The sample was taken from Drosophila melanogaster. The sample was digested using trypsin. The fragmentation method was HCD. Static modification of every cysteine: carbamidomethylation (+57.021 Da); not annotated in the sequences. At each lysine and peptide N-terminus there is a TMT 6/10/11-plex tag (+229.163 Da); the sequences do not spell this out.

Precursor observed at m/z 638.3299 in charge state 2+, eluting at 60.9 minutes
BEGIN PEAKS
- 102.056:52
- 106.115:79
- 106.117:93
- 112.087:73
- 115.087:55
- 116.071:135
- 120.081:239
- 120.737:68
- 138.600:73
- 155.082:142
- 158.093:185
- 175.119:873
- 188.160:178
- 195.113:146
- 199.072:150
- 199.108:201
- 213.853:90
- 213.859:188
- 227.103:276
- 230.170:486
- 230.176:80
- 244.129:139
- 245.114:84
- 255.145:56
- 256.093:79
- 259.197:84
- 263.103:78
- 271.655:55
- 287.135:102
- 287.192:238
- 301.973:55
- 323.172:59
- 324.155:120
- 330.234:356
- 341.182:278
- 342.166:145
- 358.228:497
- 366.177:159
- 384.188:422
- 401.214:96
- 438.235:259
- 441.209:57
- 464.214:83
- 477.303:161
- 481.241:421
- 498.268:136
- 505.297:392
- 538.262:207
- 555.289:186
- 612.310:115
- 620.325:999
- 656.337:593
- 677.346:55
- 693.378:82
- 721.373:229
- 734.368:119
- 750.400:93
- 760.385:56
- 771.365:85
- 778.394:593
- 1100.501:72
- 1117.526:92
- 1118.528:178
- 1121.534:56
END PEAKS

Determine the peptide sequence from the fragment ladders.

The neutral mass calculated from the precursor m/z 638.3299 and charge 2+ is 1274.645 Da.

y-ion series, C-terminus onward, starting at 19.018 (water plus a proton):
y1 175.119: +156.101 = R
y3 401.214: +226.095 = a gap consistent with E + P
y4 498.268: +97.054 = P
y5 555.289: +57.021 = G
y6 656.337: +101.048 = T
y7 771.365: +115.028 = D
Gap between the last y ion and the whole peptide (MH+): 504.29 = a gap consistent with F + Q, after taking off the terminal +229.16

Starting from a proton (1.007), the b series reads from the N-terminus:
b1 287.192: +286.185 = G with the terminal +229.16
b2 358.228: +71.036 = A
b3 505.297: +147.069 = F
b4 620.325: +115.028 = D
b5 721.373: +101.048 = T
b6 778.394: +57.021 = G

So far the sequence reads GAFDTGP<gap 226.095>R, with masses in place of the unread parts.

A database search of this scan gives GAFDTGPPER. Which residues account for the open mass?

PE weighs 226.095, for the gap of 226.095.
The peptide's calculated mass is 1274.646 Da.

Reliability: 0.99
Peak identities: 102.06 Imm-E | 112.09 Imm-R-17 | 120.08 Imm-F | 155.08 internal GP | 158.09 y_1-17 | 175.12 y_1 | 195.11 internal PP | 199.11 internal PE-28 | 227.10 internal PE | 230.17 intact tag | 259.20 a_1 | 263.10 internal FD | 287.14 y_2-17 | 287.19 b_1 | 324.16 internal PPE | 330.23 a_2 | 358.23 b_2 | 384.19 y_3-17 | 401.21 y_3 | 477.30 a_3 | 481.24 y_4-17 | 498.27 y_4 | 505.30 b_3 | 538.26 y_5-17 | 555.29 y_5 | 620.33 b_4 | 656.34 y_6 | 693.38 a_5 | 721.37 b_5 | 750.40 a_6 | 760.39 b_6-18 | 771.37 y_7 | 778.39 b_6